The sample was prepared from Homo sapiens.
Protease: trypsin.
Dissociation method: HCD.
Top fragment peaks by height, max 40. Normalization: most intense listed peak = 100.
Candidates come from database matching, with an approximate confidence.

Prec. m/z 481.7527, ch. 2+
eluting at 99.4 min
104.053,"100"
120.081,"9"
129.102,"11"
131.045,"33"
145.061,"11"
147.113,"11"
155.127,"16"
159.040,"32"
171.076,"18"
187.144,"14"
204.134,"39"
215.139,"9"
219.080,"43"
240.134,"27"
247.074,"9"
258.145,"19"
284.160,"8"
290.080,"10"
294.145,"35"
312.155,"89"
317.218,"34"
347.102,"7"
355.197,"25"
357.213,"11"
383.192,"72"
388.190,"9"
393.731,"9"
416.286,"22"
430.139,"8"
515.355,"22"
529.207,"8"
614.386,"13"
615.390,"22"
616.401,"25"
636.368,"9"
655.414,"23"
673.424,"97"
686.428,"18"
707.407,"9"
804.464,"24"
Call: [Carbamyl]-DMGTVVLGK (0.99)
Modifications: carbamylation on the N-terminus
Elemental formula: C40H71N11O14S
Precursor mass error: +0.6 ppm
Bond coverage: 8 of 8
Residues the ladder does not order: none
Interpreted peaks: 104.053: imm(M), 129.102: y1-H2O, 131.045: a1, 147.113: y1, 159.040: b1, 204.134: y2, 240.134: int GTV-H2O, 258.145: int GTV, 290.080: b2, 317.218: y3, 347.102: b3, 357.213: int GTVV, 393.731: y8-H2O(2+), 416.286: y4, 430.139: b4-H2O, 515.355: y5, 529.207: b5-H2O, 616.401: y6, 655.414: y7-H2O, 673.424: y7, 804.464: y8